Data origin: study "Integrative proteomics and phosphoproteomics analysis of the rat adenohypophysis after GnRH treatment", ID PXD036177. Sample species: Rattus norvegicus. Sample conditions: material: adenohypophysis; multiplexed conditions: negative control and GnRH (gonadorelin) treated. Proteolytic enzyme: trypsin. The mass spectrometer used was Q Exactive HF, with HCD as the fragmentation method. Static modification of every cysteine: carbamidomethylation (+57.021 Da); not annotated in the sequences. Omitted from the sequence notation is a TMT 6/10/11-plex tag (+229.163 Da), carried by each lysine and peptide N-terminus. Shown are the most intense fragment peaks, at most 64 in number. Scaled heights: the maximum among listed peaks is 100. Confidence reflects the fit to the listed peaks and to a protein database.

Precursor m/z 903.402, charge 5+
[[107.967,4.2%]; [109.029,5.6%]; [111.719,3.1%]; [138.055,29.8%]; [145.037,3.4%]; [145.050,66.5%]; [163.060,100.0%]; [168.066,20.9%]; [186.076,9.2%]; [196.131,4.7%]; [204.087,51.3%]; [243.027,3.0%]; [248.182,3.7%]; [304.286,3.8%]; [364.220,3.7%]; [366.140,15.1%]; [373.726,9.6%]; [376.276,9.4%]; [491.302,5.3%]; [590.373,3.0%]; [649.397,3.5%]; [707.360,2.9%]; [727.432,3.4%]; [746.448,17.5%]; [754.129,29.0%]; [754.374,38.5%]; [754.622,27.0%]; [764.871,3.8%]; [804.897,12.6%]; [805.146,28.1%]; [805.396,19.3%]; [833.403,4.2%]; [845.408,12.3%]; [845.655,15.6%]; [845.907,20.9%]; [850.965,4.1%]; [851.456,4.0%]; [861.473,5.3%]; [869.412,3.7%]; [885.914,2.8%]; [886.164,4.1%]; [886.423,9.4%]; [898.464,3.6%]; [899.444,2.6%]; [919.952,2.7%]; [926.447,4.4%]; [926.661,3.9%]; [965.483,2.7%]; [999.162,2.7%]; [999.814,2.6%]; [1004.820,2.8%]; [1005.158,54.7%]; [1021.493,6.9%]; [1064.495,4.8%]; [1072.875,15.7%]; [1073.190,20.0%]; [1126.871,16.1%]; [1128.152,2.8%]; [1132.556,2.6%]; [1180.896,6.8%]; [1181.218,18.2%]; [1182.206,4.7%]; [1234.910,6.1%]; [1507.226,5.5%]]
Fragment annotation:
376.276: y1 +K
491.302: y2 +D
590.373: y3 +V
727.432: y4 +H
364.220: y4^2
707.360: y9^2
764.871: y10^2 +D
833.403: y11^2 +H
845.408: b13^2
138.055: HexNAc fragment
168.066: HexNAc-2H2O
186.076: HexNAc-H2O
204.087: HexNAc
366.140: HexHexNAc
754.129: Y1^4
804.897: Y2^4
885.914: Y4^4
1005.158: Y1^3
1126.871: Y3^3
1180.896: Y4^3
1234.910: Y5^3
1507.226: Y1^2
754.374: Y1^4+i
754.622: Y1^4+2i
805.146: Y2^4+i
805.396: Y2^4+2i
845.907: b13^2+i
886.164: Y4^4+i
886.423: Y4^4+2i
Best candidate: IN[+1702.5813]STEAQTAHDEYWHAHVDK
Reliability: 90%
Modified residues: an N-glycan of composition HexNAc2Hex8 on N2
Theoretical neutral mass: 4511.9639 Da
Intensity explained: 56%
Cleavages seen: 8 of 19
Source protein: 2-oxoglutarate and iron-dependent oxygenase domain-containing protein 3 (Ogfod3, Q5M843)
Position in protein: 210-229
Protein's organism: Rattus norvegicus
Precursor neutral mass: 4511.974 Da